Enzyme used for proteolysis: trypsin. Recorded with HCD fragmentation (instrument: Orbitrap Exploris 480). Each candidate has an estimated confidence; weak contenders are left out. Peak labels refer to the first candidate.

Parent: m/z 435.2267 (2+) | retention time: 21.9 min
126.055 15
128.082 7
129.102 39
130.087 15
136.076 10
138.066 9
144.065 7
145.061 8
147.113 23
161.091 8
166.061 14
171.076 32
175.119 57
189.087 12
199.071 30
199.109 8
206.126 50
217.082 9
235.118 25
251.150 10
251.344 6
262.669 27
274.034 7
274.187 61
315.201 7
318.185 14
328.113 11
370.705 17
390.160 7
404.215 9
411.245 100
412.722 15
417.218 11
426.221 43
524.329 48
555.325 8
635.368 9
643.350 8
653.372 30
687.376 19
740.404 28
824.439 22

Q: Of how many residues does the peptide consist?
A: Length: 7 residues.

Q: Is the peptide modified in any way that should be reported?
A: Modifications to report: none.

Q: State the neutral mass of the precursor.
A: The value is 868.439 Da, the product of (m/z − 1.00728) and 2.

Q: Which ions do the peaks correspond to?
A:
mz,ion
175.119,y1
189.087,a2
199.071,b2-H2O
217.082,b2
251.150,int LH
262.669,y4^2
274.187,y2
318.185,y5-H2O^2
328.113,b3-H2O
370.705,y6^2
411.245,y3
426.221,prec-H2O^2
524.329,y4
635.368,y5-H2O
653.372,y5
740.404,y6

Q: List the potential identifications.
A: ESELHVR (almost certain, 99%)

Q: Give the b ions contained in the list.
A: b2.

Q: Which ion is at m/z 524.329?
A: The peak at m/z 524.329 belongs to y4, i.e. the last 4 residues (LHVR), charge 1+.